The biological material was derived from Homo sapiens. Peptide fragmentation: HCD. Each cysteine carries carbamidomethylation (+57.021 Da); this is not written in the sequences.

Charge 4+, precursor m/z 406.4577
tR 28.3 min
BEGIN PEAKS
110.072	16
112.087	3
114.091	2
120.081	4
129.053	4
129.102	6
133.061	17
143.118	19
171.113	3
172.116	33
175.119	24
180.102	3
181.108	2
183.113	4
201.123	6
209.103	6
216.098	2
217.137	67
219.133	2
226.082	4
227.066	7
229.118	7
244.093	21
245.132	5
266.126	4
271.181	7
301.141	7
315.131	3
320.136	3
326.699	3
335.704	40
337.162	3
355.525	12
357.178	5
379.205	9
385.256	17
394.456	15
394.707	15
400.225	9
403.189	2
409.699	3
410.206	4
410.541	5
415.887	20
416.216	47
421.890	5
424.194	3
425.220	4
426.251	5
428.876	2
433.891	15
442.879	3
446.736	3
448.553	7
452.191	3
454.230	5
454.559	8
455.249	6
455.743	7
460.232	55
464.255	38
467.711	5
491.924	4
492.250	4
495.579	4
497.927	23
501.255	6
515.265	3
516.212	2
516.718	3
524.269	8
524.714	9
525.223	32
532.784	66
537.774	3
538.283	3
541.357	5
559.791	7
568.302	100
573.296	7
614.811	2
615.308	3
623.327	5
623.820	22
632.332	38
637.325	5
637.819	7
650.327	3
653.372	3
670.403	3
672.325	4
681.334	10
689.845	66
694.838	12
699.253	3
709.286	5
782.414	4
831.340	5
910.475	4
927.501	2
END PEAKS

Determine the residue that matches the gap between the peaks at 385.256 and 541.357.
The residue mass of arginine (R) is 156.101, which matches the gap of 156.101.

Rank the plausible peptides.
- MIDQAHQEERPIR (confidence 99%)

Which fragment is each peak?
568.302 = y9++; 217.137 = a2+; 532.784 = y8++; 689.845 = y11++; 460.232 = y11+++; 335.704 = y5++; 632.332 = y10++; 464.255 = y7++; 175.119 = y1+; 497.927 = y12+++; 623.820 = y10-NH3++; 244.093 = internal-DQ; 385.256 = y3+; 110.072 = immonium H; 355.525 = y8+++; 681.334 = y11-NH3++; 379.205 = y9+++; 400.225 = y6++; 524.269 = y8-NH3++; 559.791 = y9-NH3++; 229.118 = internal-ID; 271.181 = y4++; 455.743 = y7-NH3++; 201.123 = internal-ID-CO; 209.103 = internal-AH; 455.249 = y7-H2O++; 245.132 = b2+; 421.890 = y10+++; 357.178 = internal-IDQ; 623.327 = y10-H2O++; 541.357 = y4+; 910.475 = y7-NH3+; 782.414 = y6-NH3+; 266.126 = internal-HQ; 670.403 = y5+; 315.131 = internal-DQA; 337.162 = internal-QAH; 326.699 = y5-H2O++; 653.372 = y5-NH3+; 112.087 = immonium R-NH3; 452.191 = internal-DQAH; 181.108 = internal-AH-CO; 927.501 = y7+; 216.098 = internal-DQ-CO

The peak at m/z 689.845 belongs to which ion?
The identity of the m/z 689.845 peak is y11++: the last 11 residues (DQAHQEERPIR), charge 2+.

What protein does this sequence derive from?
Eukaryotic translation initiation factor 3 subunit K (EIF3K, Q9UBQ5), residues 88 to 100.

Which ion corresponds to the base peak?
m/z: 568.302 | Ion: y9++ | Description: the last 9 residues (AHQEERPIR), charge 2+